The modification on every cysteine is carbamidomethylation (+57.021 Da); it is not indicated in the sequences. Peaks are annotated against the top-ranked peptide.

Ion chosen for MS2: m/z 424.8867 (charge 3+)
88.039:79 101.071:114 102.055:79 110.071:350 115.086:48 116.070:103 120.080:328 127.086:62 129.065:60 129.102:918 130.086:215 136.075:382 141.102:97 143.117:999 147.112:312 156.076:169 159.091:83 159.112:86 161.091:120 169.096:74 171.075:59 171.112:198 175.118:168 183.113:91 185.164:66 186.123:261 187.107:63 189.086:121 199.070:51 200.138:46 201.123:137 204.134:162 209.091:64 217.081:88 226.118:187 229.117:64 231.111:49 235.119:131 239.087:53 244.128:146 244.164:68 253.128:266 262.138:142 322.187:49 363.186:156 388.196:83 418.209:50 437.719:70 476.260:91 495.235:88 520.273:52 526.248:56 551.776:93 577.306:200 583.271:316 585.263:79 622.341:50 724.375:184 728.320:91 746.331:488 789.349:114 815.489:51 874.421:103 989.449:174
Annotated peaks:
- y1, 147.11
- y2, 262.14
- y3, 363.19
- y4, 526.25
- y5, 583.27
- y6, 746.33
- y7, 874.42
- y7^2, 437.72
- y8, 989.45
- y8^2, 495.24
- y9^2, 551.78
- b2, 171.11
- y1-H2O, 129.10
- y1-NH3, 130.09
- y2-H2O, 244.13
- y6-H2O, 728.32
- a2, 143.12
- internal-TD-CO, 189.09
- internal-TD-H2O, 199.07
- internal-LD-CO, 201.12
- internal-TD, 217.08
- internal-LD, 229.12
- internal-LDKY, 520.27
- immonium D, 88.04
- immonium Y, 136.08
Candidate peptides:
1. AVLDKYGYTDK | 0.99
Modifications: none | Chemical formula: C58H89N13O19 | Precursor mass error: -1.2 ppm | Observed mass: 1271.638 Da

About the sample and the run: The sample is from Mytilus edulis. Digestive gland mitochondria; Pro-Q Diamond phosphoprotein enrichment; short SDS-PAGE, in-gel reduction, alkylation, trypsin digestion, StageTip cleanup; nano-LC reversed phase ESI-MS/MS on Q Exactive Plus, label-free. The peptides result from digestion with trypsin.